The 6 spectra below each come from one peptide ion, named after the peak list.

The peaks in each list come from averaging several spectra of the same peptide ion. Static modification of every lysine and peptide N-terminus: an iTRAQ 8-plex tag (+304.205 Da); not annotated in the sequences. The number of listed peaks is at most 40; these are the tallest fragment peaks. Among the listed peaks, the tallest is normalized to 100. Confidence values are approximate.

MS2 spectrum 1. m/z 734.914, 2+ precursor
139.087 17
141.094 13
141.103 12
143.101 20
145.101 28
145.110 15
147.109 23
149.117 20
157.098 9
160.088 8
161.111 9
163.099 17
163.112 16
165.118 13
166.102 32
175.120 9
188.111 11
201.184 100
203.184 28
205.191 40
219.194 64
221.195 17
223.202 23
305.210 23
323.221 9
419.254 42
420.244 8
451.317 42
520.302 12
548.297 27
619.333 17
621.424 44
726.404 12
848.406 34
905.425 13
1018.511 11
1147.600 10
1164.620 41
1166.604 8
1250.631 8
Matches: {"NEANN[Deamidated]GLK": "99%"}
Explained peaks: y1 = 451.317, y3 = 621.424, b1 = 419.254, b2 = 548.297, b3 = 619.333, b5 = 848.406, b6 = 905.425, b7 = 1018.511, a2 = 520.302, p-NH3++ = 726.404, intact tag = 305.210

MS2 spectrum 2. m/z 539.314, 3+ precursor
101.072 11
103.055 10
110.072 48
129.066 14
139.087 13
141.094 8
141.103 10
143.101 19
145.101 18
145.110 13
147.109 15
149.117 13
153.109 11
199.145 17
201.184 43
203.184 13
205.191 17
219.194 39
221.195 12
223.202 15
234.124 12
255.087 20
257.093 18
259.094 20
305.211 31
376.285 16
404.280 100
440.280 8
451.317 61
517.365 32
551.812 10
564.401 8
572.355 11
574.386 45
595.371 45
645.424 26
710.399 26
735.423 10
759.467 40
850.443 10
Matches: {"VLGANFDGSK": "99%"}
Explained peaks: y1 = 451.317, y3 = 595.371, y4 = 710.399, b1 = 404.280, b2 = 517.365, b3 = 574.386, b4 = 645.424, b5 = 759.467, a1 = 376.285, internal GA-CO = 101.072, internal GA = 129.066, intact tag = 305.211

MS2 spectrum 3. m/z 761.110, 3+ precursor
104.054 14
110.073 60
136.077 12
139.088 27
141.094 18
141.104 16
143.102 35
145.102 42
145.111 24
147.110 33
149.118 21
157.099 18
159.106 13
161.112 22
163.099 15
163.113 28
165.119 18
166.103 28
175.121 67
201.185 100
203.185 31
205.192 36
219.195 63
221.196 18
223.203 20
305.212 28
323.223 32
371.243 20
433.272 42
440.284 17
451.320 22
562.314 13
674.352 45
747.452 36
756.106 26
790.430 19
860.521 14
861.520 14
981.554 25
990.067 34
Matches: {"QGVSALMALKPETATR": "90%"}
Explained peaks: y1 = 175.121, y6 = 674.352, b1 = 433.272, b6 = 860.521, immonium M = 104.054, intact tag = 305.212, b6 iso1 = 861.520

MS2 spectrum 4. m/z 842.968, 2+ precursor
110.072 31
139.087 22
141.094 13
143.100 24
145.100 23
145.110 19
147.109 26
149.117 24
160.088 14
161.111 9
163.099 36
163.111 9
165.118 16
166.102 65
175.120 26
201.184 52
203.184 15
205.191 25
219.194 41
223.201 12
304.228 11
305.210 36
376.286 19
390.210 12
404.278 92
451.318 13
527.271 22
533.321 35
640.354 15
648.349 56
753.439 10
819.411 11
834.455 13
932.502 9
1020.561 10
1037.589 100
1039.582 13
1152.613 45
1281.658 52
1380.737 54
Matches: {"VEN[Deamidated]GNIILHTNR": "99%"}
Explained peaks: y1 = 175.120, y3 = 390.210, y4 = 527.271, y5 = 640.354, y6 = 753.439, y9 = 1037.589, y10 = 1152.613, y11 = 1281.658, b1 = 404.278, b2 = 533.321, b3 = 648.349, b5 = 819.411, b6 = 932.502, y9-NH3 = 1020.561, a1 = 376.286, p-NH3++ = 834.455, immonium H = 110.072, intact tag = 305.210

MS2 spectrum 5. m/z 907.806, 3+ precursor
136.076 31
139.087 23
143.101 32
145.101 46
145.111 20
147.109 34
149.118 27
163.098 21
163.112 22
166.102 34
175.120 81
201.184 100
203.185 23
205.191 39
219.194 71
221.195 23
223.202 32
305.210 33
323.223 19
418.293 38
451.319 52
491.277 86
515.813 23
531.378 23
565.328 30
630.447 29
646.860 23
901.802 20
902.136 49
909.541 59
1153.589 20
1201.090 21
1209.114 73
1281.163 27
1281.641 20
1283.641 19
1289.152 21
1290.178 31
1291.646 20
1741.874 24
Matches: {"TWRPNVAYFEGDNEMKR": "90%"}
Explained peaks: y1 = 175.120, y5++ = 491.277, y7 = 1153.589, b7++ = 565.328, b8++ = 646.860, p-H2O+++ = 901.802, p-NH3+++ = 902.136, immonium Y = 136.076, intact tag = 305.210

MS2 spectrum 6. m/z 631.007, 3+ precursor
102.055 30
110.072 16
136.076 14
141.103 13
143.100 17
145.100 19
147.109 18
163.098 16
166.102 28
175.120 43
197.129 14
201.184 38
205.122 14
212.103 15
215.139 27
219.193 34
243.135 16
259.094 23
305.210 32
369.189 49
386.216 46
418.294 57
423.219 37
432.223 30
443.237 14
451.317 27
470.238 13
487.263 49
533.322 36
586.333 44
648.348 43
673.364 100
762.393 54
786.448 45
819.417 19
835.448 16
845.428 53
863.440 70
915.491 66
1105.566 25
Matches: {"LDDNTIEISVTPNR": "99%"}
Explained peaks: y1 = 175.120, y3 = 386.216, y4 = 487.263, y5 = 586.333, y6 = 673.364, y7 = 786.448, y8 = 915.491, b1 = 418.294, b2 = 533.322, b3 = 648.348, b4 = 762.393, b5 = 863.440, b7 = 1105.566, y3-NH3 = 369.189, y4-NH3 = 470.238, b5-H2O = 845.428, a5 = 835.448, internal TI-H2O = 197.129, internal PN = 212.103, internal TI = 215.139, internal IE = 243.135, immonium E = 102.055, intact tag = 305.210

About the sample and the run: Derived from Escherichia coli. Method used for fragmentation: HCD.